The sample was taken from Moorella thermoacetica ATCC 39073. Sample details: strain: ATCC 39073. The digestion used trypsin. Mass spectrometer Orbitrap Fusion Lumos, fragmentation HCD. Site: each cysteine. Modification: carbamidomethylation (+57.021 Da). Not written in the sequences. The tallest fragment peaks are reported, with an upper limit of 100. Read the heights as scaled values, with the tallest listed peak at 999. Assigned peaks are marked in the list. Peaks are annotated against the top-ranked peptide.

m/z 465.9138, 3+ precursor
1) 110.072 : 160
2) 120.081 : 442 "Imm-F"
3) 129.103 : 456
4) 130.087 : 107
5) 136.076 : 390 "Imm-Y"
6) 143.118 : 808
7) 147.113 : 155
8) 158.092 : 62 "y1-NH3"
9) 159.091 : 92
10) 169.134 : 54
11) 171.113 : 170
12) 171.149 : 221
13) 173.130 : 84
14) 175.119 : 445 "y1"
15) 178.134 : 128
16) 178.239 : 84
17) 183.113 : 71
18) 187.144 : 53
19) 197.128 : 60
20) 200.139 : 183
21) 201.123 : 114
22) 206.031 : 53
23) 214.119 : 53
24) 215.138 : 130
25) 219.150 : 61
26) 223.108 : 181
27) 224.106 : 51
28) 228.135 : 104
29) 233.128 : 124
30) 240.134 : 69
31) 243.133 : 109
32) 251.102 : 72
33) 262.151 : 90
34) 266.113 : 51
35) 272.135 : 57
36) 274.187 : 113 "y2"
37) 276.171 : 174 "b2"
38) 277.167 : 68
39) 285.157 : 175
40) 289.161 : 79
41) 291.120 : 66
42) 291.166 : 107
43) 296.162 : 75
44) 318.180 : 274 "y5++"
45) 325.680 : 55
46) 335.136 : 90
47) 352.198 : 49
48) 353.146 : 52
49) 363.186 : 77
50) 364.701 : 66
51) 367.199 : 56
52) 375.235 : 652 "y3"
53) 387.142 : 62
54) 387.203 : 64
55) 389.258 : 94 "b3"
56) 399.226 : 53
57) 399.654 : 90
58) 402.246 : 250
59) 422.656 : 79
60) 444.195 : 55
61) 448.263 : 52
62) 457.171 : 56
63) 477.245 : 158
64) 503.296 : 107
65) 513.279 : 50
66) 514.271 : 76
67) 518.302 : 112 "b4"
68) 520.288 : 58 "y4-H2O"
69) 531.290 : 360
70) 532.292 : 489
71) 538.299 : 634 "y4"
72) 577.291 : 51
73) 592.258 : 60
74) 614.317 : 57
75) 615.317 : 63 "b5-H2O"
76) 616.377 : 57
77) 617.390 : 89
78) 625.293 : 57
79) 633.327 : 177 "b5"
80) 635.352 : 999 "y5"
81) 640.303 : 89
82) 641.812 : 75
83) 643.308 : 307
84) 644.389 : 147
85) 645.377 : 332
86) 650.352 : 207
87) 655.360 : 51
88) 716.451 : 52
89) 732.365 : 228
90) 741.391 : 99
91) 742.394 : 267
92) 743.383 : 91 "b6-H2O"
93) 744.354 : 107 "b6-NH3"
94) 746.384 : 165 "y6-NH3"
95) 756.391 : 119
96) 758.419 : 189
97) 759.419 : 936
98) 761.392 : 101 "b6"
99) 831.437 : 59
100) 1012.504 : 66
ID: FKIEDQPYTVR
P(correct): 0.99
Modified residues: none
Chemical formula: C64H98N16O19
Monoisotopic mass: 1394.7194 Da
Error: +0.1 ppm
Backbone bonds with an ion: 9 of 10
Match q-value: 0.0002
Residues whose order the peaks leave open: F1-K2
Probably mixed in: GINLEINR (2+, m/z 464.76): 171.113 -> b2; 285.157 -> b3; 289.161 -> y2; 402.246 -> y3; 531.290 -> y4; 758.419 -> y6